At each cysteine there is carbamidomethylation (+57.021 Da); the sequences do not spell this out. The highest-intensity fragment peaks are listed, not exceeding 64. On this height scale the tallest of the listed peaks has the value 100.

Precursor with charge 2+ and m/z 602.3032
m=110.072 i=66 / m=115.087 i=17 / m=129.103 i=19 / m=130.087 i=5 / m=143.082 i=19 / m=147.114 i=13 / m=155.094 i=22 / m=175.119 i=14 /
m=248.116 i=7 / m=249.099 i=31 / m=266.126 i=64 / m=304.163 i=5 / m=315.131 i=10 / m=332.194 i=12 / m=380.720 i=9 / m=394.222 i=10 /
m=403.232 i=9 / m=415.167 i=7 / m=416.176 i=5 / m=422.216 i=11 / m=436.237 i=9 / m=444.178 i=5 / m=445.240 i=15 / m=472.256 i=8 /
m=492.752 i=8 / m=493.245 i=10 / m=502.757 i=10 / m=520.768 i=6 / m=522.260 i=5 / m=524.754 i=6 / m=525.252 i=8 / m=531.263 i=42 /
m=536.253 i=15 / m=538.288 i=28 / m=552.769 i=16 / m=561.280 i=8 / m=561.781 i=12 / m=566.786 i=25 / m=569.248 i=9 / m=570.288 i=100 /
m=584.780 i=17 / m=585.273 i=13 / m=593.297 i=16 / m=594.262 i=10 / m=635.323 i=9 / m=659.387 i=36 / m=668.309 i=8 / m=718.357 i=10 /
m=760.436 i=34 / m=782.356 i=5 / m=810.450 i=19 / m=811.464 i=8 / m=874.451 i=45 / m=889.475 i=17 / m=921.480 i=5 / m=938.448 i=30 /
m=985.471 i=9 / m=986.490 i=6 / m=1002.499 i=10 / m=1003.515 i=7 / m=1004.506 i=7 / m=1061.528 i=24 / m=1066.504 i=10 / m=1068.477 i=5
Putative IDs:
1) AAGDETGAKVER, 99%
Mods: none | Formula: C48H82N16O20 | Mass error: +2.3 ppm | Bond coverage: 9 of 11 | Measured neutral mass: 1202.592 Da | Order taken from the database: G7-K9
Assigned peaks: y1 175.119; y2 304.163; y3 403.232; y6 659.387; y7 760.436; y7^2 380.720; y8 889.475; y8^2 445.240; y9 1004.506; y9^2 502.757; y10 1061.528; y10^2 531.263; y11^2 566.786; b2 143.082; b4 315.131; b5 444.178; y8-H2O^2 436.237; y9-H2O 986.490; y10-H2O^2 522.260; a2 115.087; prec-H2O^2 593.297

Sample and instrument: The sample was sourced from Mus musculus. The proteins were cleaved with trypsin. The peptides were measured on Orbitrap Fusion Lumos.